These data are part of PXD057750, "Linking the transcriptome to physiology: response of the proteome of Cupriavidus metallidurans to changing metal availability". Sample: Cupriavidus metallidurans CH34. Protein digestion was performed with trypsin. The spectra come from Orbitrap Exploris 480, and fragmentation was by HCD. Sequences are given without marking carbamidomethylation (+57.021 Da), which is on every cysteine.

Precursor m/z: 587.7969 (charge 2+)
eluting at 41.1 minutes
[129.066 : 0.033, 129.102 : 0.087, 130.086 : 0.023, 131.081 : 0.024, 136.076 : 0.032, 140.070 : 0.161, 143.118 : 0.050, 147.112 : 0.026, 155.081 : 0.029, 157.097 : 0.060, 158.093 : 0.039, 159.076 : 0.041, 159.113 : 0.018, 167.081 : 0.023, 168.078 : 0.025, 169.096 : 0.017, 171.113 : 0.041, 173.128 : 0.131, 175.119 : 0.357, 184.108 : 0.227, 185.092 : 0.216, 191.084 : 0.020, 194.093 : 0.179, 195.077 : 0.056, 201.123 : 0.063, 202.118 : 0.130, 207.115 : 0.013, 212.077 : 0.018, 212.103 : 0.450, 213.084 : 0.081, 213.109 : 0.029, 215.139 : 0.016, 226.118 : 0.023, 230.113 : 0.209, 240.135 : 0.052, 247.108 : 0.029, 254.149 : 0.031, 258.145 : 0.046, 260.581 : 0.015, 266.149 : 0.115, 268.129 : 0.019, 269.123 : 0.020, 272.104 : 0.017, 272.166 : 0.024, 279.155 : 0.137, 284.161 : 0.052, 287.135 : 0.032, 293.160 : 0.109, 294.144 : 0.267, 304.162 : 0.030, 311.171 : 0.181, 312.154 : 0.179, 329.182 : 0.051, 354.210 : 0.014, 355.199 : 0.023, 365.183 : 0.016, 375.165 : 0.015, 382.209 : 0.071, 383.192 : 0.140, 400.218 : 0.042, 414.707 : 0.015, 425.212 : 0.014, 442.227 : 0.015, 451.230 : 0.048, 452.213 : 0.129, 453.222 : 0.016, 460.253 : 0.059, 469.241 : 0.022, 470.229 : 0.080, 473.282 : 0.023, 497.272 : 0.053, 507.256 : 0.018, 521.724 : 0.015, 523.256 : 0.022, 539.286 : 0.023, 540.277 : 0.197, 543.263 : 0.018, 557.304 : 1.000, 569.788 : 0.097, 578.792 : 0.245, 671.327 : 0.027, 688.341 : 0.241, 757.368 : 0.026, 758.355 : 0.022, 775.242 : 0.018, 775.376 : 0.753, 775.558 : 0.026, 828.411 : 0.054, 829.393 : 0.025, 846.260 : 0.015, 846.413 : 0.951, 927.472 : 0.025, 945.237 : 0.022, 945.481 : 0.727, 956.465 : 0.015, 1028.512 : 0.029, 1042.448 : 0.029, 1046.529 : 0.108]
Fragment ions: y1 +R = 175.119, y2 +E = 304.162, y4 +GV = 460.253, y5 +P = 557.304, y5++ = 279.155, y6 +M = 688.341, y7 +S = 775.376, y8 +A = 846.413, y9 +V = 945.481, y10 +T = 1046.529, b2 +QT = 230.113, b3 +V = 329.182, b4 +A = 400.218, y1-NH3 = 158.093, y2-NH3 = 287.135, y5-NH3 = 540.277, y7-H2O = 757.368, y7-NH3 = 758.355, y8-NH3 = 829.393, y8-H2O++ = 414.707, y9-H2O = 927.472, y10-H2O = 1028.512, b2-H2O = 212.103, b2-NH3 = 213.084, b3-H2O = 311.171, b3-NH3 = 312.154, b4-H2O = 382.209, b4-NH3 = 383.192, b5-H2O = 469.241, b5-NH3 = 470.229, a2 = 202.118, precursor-H2O++ = 578.792, GV-CO internal = 129.102, AS-CO internal = 131.081, VA-CO internal = 143.118, PG internal = 155.081, GV internal = 157.097, AS internal = 159.076, VA internal = 171.113, TV-CO internal = 173.128, TV internal = 201.123, VAS-H2O internal = 240.135, PGV internal = 254.149, VAS internal = 258.145, b2-H2O M+1 = 213.109
Sequences that fit:
  QTVASMPGVER	confident
Mods: none
Calculated monoisotopic mass: 1173.5812 Da
Error: -1.7 ppm
Bond coverage: 9 of 10
Protein: Delta-aminolevulinic acid dehydratase (hemB, Q1LI68)
Residues: 46-56
Species: Cupriavidus metallidurans
Observed mass: 1173.579 Da
Residues the ladder does not order: G8-V9